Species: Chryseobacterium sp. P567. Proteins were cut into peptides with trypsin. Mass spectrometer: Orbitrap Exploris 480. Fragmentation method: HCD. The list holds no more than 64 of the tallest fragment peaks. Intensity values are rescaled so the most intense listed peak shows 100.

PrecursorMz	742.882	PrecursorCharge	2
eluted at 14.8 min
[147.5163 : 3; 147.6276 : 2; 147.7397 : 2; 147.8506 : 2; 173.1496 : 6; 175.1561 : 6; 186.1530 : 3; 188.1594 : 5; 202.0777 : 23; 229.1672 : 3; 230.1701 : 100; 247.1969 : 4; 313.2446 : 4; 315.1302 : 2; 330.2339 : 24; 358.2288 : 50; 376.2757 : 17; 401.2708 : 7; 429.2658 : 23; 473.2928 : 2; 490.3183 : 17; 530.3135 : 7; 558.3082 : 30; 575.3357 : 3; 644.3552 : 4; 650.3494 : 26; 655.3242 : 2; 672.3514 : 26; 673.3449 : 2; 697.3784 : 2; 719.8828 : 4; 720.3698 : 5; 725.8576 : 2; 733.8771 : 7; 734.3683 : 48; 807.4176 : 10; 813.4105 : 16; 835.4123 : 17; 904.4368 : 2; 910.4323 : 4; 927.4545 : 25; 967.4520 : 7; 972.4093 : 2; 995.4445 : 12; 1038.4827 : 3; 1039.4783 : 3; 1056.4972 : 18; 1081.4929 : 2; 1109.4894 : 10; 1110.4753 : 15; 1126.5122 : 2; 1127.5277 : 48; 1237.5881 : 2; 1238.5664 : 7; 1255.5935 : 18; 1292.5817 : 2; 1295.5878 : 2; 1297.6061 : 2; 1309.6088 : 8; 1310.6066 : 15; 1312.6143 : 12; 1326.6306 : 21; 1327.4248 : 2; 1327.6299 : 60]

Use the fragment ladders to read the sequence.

Precursor m/z 742.882 at 2+ works out to 1483.749 Da neutral mass.

y series, read from the C-terminus, beginning at water plus a proton (19.018):
y1 376.2757: +357.2579 = K(+229.16)
y2 490.3183: +114.0426 = N
y3 650.3494: +160.0311 = C(+57.02)
y4 813.4105: +163.0611 = Y
y5 927.4545: +114.0440 = N
y6 1056.4972: +129.0427 = E
y7 1127.5277: +71.0305 = A
MH+ - last y ion: 357.23 = Q with the terminal +229.16

b series, read from the N-terminus, starting from a proton (1.007):
b1 358.2288: +357.2215 = Q with the terminal +229.16
b2 429.2658: +71.0370 = A
b3 558.3082: +129.0424 = E
b4 672.3514: +114.0432 = N
b5 835.4123: +163.0609 = Y
b6 995.4445: +160.0322 = C(+57.02)
b7 1109.4894: +114.0449 = N
Between the last b ion and the whole peptide (MH+ - H2O): 357.26 = K(+229.16)

Match = (+229.16)-QAENYC(+57.02)NK(+229.16), mass (calc.) = 1483.750 Da.

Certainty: 99%
Fragment assignments:
376.2757: y1+
490.3183: y2+
650.3494: y3+
813.4105: y4+
927.4545: y5+
1056.4972: y6+
1127.5277: y7+
358.2288: b1+
429.2658: b2+
558.3082: b3+
672.3514: b4+
835.4123: b5+
995.4445: b6+
1109.4894: b7+
473.2928: y2-NH3+
910.4323: y5-NH3+
1038.4827: y6-H2O+
1039.4783: y6-NH3+
655.3242: b4-NH3+
330.2339: a1+
401.2708: a2+
530.3135: a3+
644.3552: a4+
807.4176: a5+
967.4520: a6+
1081.4929: a7+
733.8771: precursor-H2O++
734.3683: precursor-NH3++
315.1302: int AEN
230.1701: cleaved tag